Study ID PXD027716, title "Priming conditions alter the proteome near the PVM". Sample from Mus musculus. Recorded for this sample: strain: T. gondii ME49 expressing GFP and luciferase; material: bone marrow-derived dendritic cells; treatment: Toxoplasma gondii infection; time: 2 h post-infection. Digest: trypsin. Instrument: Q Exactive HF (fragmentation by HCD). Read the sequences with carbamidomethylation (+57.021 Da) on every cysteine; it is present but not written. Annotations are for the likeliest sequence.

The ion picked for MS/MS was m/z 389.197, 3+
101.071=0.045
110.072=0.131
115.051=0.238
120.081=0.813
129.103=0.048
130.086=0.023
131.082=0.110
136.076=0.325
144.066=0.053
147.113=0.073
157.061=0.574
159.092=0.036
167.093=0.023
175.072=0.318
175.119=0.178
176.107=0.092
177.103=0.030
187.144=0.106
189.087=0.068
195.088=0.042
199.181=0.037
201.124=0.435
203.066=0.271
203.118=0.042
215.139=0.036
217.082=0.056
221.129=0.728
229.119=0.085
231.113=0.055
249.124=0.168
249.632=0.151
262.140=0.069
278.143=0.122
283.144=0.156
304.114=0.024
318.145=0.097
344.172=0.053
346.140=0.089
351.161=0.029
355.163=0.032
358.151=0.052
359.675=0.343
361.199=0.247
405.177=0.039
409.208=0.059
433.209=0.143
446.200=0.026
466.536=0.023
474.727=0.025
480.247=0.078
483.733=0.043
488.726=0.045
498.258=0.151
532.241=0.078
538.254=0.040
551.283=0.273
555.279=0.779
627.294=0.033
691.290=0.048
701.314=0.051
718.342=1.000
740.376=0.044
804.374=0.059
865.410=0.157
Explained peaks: imm(H) (110.07), imm(F) (120.08), y1-H2O (129.10), y1-NH3 (130.09), y1 (147.11), a2 (221.13), b2-H2O (231.11), b2 (249.12), y5-CH4SO (627.29), y5 (691.29), y6-CH4SO (740.38), y6 (804.37)
Shortlist:
1. FTIIMEHM[Oxidation]K, probability 50%
2. FTIIM[Oxidation]EHMK, probability 45%
Too few site-determining ions to place the modification firmly.
Protein: Macrophage scavenger receptor types I and II (Msr1, P30204)
Probable co-eluting peptide: SDTFYGHWR, 3+, precursor 390.18. Ions: y1 (175.12), b2 (203.07), b3 (304.11), y2 (361.20), y3 (498.26), y4 (555.28), y5 (718.34), y6 (865.41)